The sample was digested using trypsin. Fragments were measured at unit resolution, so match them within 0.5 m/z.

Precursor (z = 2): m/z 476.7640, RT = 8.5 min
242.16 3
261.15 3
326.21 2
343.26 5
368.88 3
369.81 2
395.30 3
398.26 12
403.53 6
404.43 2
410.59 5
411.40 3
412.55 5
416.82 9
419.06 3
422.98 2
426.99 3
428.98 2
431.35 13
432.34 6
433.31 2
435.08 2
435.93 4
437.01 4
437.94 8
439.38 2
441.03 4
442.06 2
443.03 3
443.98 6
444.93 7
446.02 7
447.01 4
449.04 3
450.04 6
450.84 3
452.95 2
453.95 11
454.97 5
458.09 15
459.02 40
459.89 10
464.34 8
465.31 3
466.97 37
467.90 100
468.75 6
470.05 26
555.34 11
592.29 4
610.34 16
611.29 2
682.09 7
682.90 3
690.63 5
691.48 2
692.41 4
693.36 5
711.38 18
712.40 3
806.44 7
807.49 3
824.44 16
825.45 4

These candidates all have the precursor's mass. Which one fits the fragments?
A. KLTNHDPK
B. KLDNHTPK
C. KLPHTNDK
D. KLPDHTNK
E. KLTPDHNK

Candidate E: KLTPDHNK. Matches (b and y ions) = 8 for A, 6 for B, 7 for C, 9 for D and 12 for E.

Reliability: 99%
Annotation:
y2	261.15
y3	398.26
y5	610.34
y6	711.38
y7	824.44
b2	242.16
b3	343.26
b5	555.34
b6	692.41
y5-H2O	592.29
y6-H2O	693.36
b3-NH3	326.21
p-H2O++	467.90
y5 isotope	611.29
y6 isotope	712.40
y7 isotope	825.45